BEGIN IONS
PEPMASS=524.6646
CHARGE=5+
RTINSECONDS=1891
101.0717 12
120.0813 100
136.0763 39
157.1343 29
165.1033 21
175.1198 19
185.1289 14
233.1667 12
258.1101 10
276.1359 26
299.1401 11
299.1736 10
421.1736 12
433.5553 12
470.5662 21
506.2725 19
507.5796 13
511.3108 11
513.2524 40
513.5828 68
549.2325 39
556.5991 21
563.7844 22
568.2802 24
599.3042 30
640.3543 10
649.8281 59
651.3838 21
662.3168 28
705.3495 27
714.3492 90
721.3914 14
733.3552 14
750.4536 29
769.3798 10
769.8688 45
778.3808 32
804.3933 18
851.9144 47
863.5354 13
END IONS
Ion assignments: 101.07 -> a2, 120.08 -> immonium F, 136.08 -> immonium Y, 157.13 -> int(IA-CO), 175.12 -> y1, 185.13 -> int(IA), 258.11 -> int(EQ), 276.14 -> int(FQ), 421.17 -> b4, 433.56 -> y11+++, 506.27 -> y8++, 511.31 -> y4, 549.23 -> b5, 563.78 -> y9++, 568.28 -> y14+++, 599.30 -> y10++, 640.35 -> y5, 649.83 -> y11++, 662.32 -> b6, 705.35 -> y12-H2O++, 714.35 -> y12++, 733.36 -> b7, 769.38 -> y13-H2O++, 769.87 -> y13-NH3++, 778.38 -> y13++, 804.39 -> b8, 851.91 -> y14++
Call: AGYEQIAAIFQETADNEKEHAKR (99%)
Molecular formula: C113H175N33O39
Calculated monoisotopic mass: 2618.2725 Da
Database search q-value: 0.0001
From protein: Rubrerythrin (SAMN02745219_03239, A0A1M6LTK3)
Location: 37-59

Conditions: This one is from Desulfofundulus sp. TPOSR. Sample conditions: strain: TPOSR (DSM 110707); genome: GCF_011393055.1; material: cells; treatment: lactate (20 mM) as electron donor; time: mid-exponential phase. The protease here was trypsin. MS/MS on Orbitrap Exploris 480, fragmentation by HCD.